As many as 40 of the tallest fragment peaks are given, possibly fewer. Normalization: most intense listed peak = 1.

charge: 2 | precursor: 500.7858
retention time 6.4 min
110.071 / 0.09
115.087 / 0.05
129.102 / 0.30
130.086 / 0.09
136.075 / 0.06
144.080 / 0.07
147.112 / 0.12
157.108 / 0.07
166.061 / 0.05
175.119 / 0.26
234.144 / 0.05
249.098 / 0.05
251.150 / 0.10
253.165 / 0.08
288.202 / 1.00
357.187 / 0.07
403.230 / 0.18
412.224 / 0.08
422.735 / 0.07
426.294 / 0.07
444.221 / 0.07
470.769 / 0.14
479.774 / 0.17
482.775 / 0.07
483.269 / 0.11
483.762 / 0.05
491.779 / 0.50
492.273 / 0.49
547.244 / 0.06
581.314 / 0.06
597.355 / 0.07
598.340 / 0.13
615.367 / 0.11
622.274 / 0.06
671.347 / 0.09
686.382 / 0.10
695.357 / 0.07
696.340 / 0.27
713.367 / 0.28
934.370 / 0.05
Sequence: IRRGDDLR, probability 45% or LRRGDDLR, probability 45%
Measured neutral mass: 999.557 Da
Interpreted peaks for the leading candidate:
175.119,y1+
288.202,y2+
403.230,y3+
426.294,b3+
598.340,b5+
713.367,b6+
357.187,b6++
157.108,y1-H2O+
253.165,b2-NH3+
581.314,b5-NH3+
695.357,b6-H2O+
696.340,b6-NH3+
491.779,precursor-H2O++
492.273,precursor-NH3++

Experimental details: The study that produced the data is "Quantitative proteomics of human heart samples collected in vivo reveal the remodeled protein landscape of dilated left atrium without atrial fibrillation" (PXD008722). Taxon: Homo sapiens. Sample conditions: material: right atrium biopsy; clinical group: mitral valve regurgitation; fraction: 3. Digested with trypsin. These are HCD spectra acquired on Q Exactive.